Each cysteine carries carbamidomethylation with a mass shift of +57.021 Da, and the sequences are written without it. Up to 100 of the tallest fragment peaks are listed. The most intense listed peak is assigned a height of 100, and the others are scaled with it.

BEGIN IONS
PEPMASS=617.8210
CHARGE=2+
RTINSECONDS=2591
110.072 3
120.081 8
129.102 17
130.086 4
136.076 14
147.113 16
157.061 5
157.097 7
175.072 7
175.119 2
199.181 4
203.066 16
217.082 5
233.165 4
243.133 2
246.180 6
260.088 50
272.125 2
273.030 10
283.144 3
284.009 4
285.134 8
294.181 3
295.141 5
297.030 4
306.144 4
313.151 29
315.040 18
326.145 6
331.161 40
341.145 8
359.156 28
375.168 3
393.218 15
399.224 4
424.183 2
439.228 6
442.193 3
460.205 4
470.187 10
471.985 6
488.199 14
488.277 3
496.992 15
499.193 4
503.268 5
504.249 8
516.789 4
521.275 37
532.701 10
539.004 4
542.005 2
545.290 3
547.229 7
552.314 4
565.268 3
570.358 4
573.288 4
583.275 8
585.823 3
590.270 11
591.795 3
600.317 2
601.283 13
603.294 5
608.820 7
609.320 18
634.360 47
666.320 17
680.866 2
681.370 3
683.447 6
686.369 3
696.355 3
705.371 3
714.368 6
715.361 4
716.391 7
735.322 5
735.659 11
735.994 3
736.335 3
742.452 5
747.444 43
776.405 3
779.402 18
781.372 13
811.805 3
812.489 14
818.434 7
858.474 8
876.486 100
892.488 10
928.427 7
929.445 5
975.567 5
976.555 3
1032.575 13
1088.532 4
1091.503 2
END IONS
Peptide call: SDGVELLQM(+15.99)VK (confidence 99%)
Modified residues: oxidation on M9
Monoisotopic mass: 1233.6275 Da
Observed mass: 1233.627 Da
Residues whose order the peaks leave open: S1-D2
Annotation:
147.113 y1
246.180 y2
393.218 y3
521.275 y4
634.360 y5
747.444 y6
876.486 y7
488.277 y8 2+
1032.575 y9
516.789 y9 2+
203.066 b2
260.088 b3
359.156 b4
488.199 b5
601.283 b6
714.368 b7
1088.532 b10
129.102 y1-H2O
130.086 y1-NH3
503.268 y4-H2O
504.249 y4-NH3
570.358 y5-CH4SO
683.447 y6-CH4SO
812.489 y7-CH4SO
858.474 y7-H2O
341.145 b4-H2O
470.187 b5-H2O
583.275 b6-H2O
696.355 b7-H2O
175.072 a2
331.161 a4
460.205 a5
573.288 a6
686.369 a7
585.823 p-CH4SO 2+
608.820 p-H2O 2+
157.097 GV internal
243.133 EL internal
272.125 DGV internal
375.168 QM(+15.99)V internal
399.224 GVEL internal

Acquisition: The specimen is from Homo sapiens. Tandem mass spectra were obtained by HCD.